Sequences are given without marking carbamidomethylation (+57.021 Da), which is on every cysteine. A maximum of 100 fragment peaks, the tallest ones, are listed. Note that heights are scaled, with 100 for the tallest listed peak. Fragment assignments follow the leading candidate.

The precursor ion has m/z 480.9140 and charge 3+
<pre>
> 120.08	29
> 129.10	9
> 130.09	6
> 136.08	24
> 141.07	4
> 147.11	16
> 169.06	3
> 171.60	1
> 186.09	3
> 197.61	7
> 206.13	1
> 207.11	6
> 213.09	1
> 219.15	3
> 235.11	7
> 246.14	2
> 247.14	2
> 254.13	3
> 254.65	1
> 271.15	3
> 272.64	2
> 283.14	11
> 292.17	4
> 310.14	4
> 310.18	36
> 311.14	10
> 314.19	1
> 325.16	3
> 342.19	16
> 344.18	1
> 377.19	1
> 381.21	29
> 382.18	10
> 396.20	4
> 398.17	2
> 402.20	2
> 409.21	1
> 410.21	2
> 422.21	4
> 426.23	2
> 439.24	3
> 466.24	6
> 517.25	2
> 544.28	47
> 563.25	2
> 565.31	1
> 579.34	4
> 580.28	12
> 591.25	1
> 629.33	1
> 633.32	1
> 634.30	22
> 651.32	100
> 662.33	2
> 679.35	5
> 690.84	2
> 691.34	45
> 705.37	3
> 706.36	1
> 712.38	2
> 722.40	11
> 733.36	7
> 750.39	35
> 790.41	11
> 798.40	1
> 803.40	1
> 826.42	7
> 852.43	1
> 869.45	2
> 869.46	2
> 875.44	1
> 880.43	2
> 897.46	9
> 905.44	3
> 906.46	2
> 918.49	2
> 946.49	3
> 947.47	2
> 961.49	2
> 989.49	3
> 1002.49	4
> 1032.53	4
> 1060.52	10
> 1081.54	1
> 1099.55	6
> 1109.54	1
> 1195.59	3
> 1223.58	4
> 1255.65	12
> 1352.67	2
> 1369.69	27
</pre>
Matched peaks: [(147.11, "y1"), (310.18, "y2"), (381.21, "y3"), (544.28, "y4"), (272.64, "y4++"), (691.34, "y5"), (790.41, "y6"), (905.44, "y7"), (1002.49, "y8"), (1099.55, "y9"), (1255.65, "y10"), (1369.69, "y11"), (186.09, "b2"), (342.19, "b3"), (171.60, "b3++"), (439.24, "b4"), (651.32, "b6"), (750.39, "b7"), (897.46, "b8"), (1060.52, "b9"), (129.10, "y1-H2O"), (130.09, "y1-NH3"), (292.17, "y2-H2O"), (1081.54, "y9-H2O"), (1352.67, "y11-NH3"), (169.06, "b2-NH3"), (325.16, "b3-NH3"), (422.21, "b4-NH3"), (633.32, "b6-H2O"), (634.30, "b6-NH3"), (733.36, "b7-NH3"), (880.43, "b8-NH3"), (314.19, "a3"), (722.40, "a7"), (869.46, "a8"), (1032.53, "a9"), (207.11, "YA-CO internal"), (213.09, "PD internal"), (219.15, "VF-CO internal"), (235.11, "YA internal"), (247.14, "VF internal"), (271.15, "NR internal"), (283.14, "FY-CO internal"), (310.14, "PPD internal"), (311.14, "FY internal"), (382.18, "FYA internal"), (398.17, "YAY internal"), (409.21, "PPDV internal"), (410.21, "VFY internal"), (466.24, "RPPD internal"), (120.08, "immonium F"), (136.08, "immonium Y")]
Sequences that fit: {"ANRPPDVFYAYK": "99%"}
Modified residues: none
Precursor error: +0.3 ppm
Bond coverage: 11 of 11
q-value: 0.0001
Protein: alanine transaminase (LOC113498369, A0A7E5W0R8)
Location: 480-491
Observed mass: 1439.720 Da
Order taken from the database: none

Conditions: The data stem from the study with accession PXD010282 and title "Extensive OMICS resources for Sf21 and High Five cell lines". Species in the dataset: Spodoptera frugiperda and Trichoplusia ni. Protease for the digest: trypsin. Charge deconvolution was applied to those fragments whose charge was readable.